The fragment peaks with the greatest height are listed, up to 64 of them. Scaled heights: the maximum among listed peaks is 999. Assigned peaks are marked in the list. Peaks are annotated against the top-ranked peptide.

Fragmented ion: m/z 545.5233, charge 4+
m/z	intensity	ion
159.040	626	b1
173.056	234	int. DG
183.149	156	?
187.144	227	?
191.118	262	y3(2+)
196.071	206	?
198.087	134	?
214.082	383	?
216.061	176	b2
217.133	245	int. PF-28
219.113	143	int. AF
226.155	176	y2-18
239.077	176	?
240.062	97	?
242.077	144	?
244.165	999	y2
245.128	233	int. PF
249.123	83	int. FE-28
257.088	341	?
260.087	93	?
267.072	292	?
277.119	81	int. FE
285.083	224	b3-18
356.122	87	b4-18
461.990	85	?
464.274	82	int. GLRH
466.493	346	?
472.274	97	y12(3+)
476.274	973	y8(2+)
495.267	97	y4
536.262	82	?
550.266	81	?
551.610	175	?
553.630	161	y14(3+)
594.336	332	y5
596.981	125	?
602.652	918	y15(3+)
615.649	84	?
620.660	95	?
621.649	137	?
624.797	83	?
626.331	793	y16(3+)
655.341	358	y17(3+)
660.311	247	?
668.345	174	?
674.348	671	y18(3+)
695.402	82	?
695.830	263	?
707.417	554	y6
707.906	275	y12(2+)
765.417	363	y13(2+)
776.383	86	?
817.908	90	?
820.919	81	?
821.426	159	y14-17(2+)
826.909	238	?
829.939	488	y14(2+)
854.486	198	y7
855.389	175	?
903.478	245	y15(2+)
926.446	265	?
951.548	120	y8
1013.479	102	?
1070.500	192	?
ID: [Carbamyl]-DGSAFEDGLRHPFIVNHPK - 55%

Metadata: Organism: Homo sapiens. Digestion enzyme: trypsin. Acquired on Q Exactive with HCD.